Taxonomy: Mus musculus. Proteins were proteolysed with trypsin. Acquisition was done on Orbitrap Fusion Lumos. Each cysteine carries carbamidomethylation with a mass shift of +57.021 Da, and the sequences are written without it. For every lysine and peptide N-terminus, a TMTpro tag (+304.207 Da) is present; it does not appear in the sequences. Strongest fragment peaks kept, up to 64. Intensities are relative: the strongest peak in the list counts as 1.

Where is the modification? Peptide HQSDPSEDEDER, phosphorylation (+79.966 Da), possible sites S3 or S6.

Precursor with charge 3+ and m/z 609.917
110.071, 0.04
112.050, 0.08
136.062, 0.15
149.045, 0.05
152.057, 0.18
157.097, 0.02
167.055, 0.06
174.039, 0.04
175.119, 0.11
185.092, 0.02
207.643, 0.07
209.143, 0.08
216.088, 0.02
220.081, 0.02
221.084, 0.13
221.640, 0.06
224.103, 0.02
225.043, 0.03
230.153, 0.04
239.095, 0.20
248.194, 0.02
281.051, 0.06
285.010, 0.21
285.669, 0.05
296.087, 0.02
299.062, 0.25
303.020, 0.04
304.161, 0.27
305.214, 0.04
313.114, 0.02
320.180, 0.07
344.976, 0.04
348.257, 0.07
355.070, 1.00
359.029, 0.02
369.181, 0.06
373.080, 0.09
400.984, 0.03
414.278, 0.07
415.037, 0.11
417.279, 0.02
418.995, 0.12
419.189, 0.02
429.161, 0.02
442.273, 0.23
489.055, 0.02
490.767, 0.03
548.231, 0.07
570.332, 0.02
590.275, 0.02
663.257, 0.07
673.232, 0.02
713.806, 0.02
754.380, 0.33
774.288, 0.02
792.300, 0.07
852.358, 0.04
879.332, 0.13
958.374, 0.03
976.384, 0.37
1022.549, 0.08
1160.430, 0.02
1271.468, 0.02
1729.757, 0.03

The site that agrees with b4 at 852.358, y7 at 879.332 and y8 at 976.384 is S3 and not S6. The modified site is S3, giving HQS(+79.97)DPSEDEDER.

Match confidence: 99%
Interpreted peaks:
110.07 Imm-H
175.12 y1
221.64 b1^2+
285.67 b2^2+
304.16 y2
305.21 cleaved tag
320.18 b3-H3PO4^2+
414.28 a1
419.19 y3
429.16 internal-DPSE
442.27 b1
548.23 y4
570.33 b2
663.26 y5
673.23 internal-PSEDED
713.81 b10-H3PO4^2+
754.38 b4-H3PO4
774.29 y6-H2O
792.30 y6
852.36 b4
879.33 y7
958.37 y8-H2O
976.38 y8
1160.43 y10-H3PO4